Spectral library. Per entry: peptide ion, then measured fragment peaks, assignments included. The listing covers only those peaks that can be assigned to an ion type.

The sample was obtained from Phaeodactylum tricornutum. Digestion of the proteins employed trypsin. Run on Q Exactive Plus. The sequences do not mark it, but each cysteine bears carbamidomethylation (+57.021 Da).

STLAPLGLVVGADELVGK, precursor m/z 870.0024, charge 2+
129.102 16 y(1)-H2O
130.086 4 y(1)-NH3
147.112 6 y(1)
161.091 4 a(2)
169.097 6 int. AP
171.076 12 b(2)-H2O
183.149 29 int. PL-CO
186.123 5 y(2)-H2O
189.087 17 b(2)
197.127 4 int. TL-H2O
204.134 25 y(2)
211.144 16 int. PL
215.139 5 int. TL
268.164 23 int. PLG
284.160 100 b(3)-H2O
302.170 41 b(3)
303.202 15 y(3)
342.202 5 int. ELV
343.160 4 int. VGAD
345.211 4 a(4)
355.197 7 b(4)-H2O
373.208 15 b(4)
381.249 29 int. PLGL
416.287 8 y(4)
480.318 23 int. PLGLV
545.334 8 y(5)
579.386 12 int. PLGLVV
660.352 8 y(6)
683.903 7 y(14)++
731.394 7 y(7)
788.413 40 y(8)
887.480 38 y(9)
986.548 24 y(10)
1099.640 7 y(11)
1156.659 29 y(12)
1269.729 7 y(13)
1366.791 51 y(14)
Estimated probability: 99%

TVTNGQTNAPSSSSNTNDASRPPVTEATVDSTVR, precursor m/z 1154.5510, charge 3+
273.118 2 int. TNG
287.133 2 int. GQT
300.128 2 int. NGQ
302.170 2 b(3)
401.175 3 int. TNGQ
462.264 29 y(4)
473.231 2 b(5)
584.261 2 b(6)-NH3
843.437 14 y(16)++
848.445 3 y(8)
869.397 3 b(9)-H2O
870.396 3 b(9)-NH3
887.417 7 b(9)
957.972 2 y(18)++
1008.501 3 y(19)++
1065.521 3 y(20)++
1078.531 2 y(10)
1109.046 7 y(21)++
1148.868 2 precursor-NH3+++
1152.543 8 y(22)++
1196.068 7 y(23)++
1239.588 3 y(24)++
1279.099 7 y(25)-H2O++
1279.608 12 y(25)-NH3++
1288.117 100 y(25)++
1323.638 17 y(26)++
1371.718 11 y(13)
1372.131 3 y(27)-NH3++
1380.659 23 y(27)++
1422.655 5 y(28)-NH3++
1431.172 23 y(28)++
1523.713 8 y(30)++
1685.901 2 y(16)
Estimated probability: 99%

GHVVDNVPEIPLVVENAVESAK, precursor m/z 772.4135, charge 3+
171.112 6 int. AV
183.149 46 int. IP-CO
195.087 14 b(2)
199.107 15 int. PE-CO
201.123 9 y(2)-NH3
211.143 58 int. IP
218.149 6 y(2)
227.102 52 int. PE
229.118 7 int. VE
294.154 20 b(3)
305.181 17 y(3)
310.211 28 int. PLV
340.186 15 int. PEI
393.223 9 b(4)
409.280 5 int. PLVV
414.197 8 int. VENA
416.211 6 y(4)-H2O
434.223 17 y(4)
508.250 9 b(5)
533.292 12 y(5)
604.332 8 y(6)
622.292 33 b(6)
628.346 15 y(12)++
693.365 17 a(7)
704.334 16 b(7)-NH3
718.370 20 y(7)
721.360 100 b(7)
847.413 35 y(8)
946.482 50 y(9)
1045.548 45 y(10)
1060.538 28 b(10)
1158.635 12 y(11)
1255.688 53 y(12)
Estimated probability: 99%

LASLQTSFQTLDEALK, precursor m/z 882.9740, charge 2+
129.102 41 y(1)-H2O
130.086 18 y(1)-NH3
147.112 33 y(1)
157.133 33 a(2)
159.076 14 int. AS
173.128 47 int. SL-CO
183.112 7 int. SL-H2O
185.127 64 b(2)
197.128 11 int. TL-H2O
201.122 40 int. SL
212.101 14 int. QT-H2O
215.138 8 int. TL
229.118 10 int. LD
230.113 17 int. QT
242.148 28 int. LQ
245.075 8 int. DE
254.149 86 b(3)-H2O
260.196 16 y(2)
272.159 78 b(3)
276.132 8 int. FQ
311.170 8 int. SLQ-H2O
316.112 14 int. DEA
329.179 18 int. SLQ
331.233 23 y(3)
357.247 18 a(4)
367.233 27 b(4)-H2O
385.244 10 b(4)
400.216 10 int. ASLQ
460.274 33 y(4)
464.210 9 int. QTSF
575.302 34 y(5)
681.845 18 y(12)-H2O++
688.386 25 y(6)
789.432 42 y(7)
900.469 18 y(8)-NH3
917.490 28 y(8)
1064.557 44 y(9)
1151.590 64 y(10)
1234.619 14 y(11)-H2O
1252.637 100 y(11)
1362.692 11 y(12)-H2O
1363.667 39 y(12)-NH3
1380.696 39 y(12)
1580.812 9 y(14)
Estimated probability: 99%